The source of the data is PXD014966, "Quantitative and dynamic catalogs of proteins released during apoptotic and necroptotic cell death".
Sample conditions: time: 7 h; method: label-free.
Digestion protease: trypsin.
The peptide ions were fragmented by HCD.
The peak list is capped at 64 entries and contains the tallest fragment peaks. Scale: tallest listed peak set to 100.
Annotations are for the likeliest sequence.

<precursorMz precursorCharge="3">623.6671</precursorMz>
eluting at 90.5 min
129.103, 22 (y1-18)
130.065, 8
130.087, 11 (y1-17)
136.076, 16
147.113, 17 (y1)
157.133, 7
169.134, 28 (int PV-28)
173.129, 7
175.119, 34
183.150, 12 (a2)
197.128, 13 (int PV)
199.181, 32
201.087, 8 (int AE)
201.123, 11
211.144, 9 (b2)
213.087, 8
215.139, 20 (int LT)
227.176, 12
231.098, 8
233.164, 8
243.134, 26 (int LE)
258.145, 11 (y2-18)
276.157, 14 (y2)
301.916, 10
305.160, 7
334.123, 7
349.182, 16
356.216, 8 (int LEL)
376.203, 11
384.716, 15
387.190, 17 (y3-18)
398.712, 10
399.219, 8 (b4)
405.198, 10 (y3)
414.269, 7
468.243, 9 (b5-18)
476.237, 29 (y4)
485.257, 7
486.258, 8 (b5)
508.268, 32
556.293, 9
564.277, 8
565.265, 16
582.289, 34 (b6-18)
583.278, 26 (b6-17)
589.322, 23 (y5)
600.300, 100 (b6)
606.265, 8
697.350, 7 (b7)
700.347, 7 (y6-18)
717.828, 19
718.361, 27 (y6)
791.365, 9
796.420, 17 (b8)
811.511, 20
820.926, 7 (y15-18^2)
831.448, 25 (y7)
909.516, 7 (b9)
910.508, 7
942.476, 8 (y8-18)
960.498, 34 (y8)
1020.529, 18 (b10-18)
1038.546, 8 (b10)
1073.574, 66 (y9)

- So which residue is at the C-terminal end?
  Lysine (K).

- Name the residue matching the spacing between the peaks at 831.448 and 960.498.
  A gap of 129.050 fits glutamate (E), residue mass 129.043.

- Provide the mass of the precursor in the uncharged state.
  Computed: 1867.979 Da. Method: (m/z − 1.00728) × 3.

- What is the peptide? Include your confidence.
  PLTSSNPVLELELAEEK [near certain, 99%]

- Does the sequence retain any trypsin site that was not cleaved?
  Zero missed sites.

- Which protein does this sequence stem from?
  Pre-mRNA-splicing factor 18 (PRPF18, Q99633), residues 58 to 74.